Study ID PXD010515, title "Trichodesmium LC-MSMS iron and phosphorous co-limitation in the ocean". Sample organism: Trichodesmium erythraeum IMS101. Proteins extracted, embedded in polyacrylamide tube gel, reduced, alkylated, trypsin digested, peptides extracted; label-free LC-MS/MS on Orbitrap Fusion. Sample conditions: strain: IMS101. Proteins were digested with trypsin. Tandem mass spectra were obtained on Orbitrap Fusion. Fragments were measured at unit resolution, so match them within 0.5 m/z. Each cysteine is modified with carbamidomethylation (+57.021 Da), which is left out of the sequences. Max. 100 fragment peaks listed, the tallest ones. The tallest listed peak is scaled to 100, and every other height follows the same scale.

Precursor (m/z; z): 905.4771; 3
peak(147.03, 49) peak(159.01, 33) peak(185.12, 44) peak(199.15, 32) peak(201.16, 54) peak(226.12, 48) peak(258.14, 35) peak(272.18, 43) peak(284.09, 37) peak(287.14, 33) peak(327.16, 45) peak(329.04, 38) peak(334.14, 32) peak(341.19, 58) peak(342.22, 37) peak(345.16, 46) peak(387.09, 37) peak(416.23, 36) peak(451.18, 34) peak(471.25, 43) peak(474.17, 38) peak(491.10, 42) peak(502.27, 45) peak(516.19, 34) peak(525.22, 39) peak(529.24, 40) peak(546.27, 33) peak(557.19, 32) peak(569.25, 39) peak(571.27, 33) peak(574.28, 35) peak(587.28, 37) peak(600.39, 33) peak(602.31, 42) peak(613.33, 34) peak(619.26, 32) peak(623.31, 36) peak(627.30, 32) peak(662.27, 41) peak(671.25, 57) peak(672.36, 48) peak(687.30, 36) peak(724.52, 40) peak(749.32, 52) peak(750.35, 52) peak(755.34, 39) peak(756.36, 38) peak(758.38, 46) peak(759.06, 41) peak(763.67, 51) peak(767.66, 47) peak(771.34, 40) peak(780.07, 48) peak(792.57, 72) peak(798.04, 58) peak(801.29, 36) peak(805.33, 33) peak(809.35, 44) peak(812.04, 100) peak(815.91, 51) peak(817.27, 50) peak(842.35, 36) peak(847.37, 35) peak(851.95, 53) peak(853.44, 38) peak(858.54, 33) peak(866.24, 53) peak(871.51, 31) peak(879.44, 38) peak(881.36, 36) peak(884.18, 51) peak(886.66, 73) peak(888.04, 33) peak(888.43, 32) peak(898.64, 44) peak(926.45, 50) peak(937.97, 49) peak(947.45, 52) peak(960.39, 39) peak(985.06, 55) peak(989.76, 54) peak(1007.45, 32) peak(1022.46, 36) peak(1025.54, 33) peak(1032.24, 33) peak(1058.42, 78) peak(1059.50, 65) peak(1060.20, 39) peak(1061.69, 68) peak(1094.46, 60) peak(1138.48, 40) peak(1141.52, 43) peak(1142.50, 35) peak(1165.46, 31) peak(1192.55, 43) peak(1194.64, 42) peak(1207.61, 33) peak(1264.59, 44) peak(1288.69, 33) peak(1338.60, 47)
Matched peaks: y1+ at 147.03; b2+ at 185.12; b3+ at 284.09; y3+ at 345.16; y5+ at 671.25; y7+ at 879.44; b21++ or b10+ at 1022.46; y10+ at 1192.55; b12+ at 1194.64; b14+ at 1338.60
Peptide: ALVQSVHSLSDGSGLAVTIAHYYTPK
ID confidence: secure, 99%
Elemental formula: C122H192N32O38
Theoretical neutral mass: 2713.4075 Da
Share of listed intensity explained: 10%
Bond coverage: 9 of 25
Source protein: Carboxyl-terminal-processing protease (Tery_2406, Q112F0)
Taxon: Trichodesmium erythraeum
Observed mass: 2713.409 Da